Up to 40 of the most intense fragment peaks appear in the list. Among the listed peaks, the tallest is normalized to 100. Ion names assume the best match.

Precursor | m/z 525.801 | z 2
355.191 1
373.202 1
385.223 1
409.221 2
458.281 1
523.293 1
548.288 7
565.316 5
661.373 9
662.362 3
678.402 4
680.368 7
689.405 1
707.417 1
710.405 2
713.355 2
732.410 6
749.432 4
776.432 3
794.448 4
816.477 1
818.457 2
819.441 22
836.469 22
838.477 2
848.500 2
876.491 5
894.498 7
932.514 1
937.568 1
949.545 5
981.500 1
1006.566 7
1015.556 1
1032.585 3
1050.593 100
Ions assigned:
565.316: y(4)
678.402: y(5) +L
749.432: y(6) +A
836.469: y(7) +S
949.545: y(8) +L
373.202: b(4)
876.491: b(8)
385.223: y(3)-NH3
548.288: y(4)-NH3
661.373: y(5)-NH3
732.410: y(6)-NH3
818.457: y(7)-H2O
819.441: y(7)-NH3
932.514: y(8)-NH3
355.191: b(4)-H2O
848.500: a(8)
1050.593: parent
Sequence: TLSALYARR - 0.99
Modifications: none; Molecular formula: C46H79N15O13; Bond coverage: 6 of 8; From protein: Bax inhibitor 1 (TMBIM6, P55061); Residues the ladder does not order: Y6-R8

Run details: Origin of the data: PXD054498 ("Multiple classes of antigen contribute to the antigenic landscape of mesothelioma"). Taxonomy: Homo sapiens. Sample conditions: material: pleural effusion cells; clinical group: epithelioid malignant pleural mesothelioma; extract: HLA class I peptides (W6/32 immunoprecipitation). The workflow contained no protease digestion step. Spectrometer: Bruker Daltonics timsTOF series.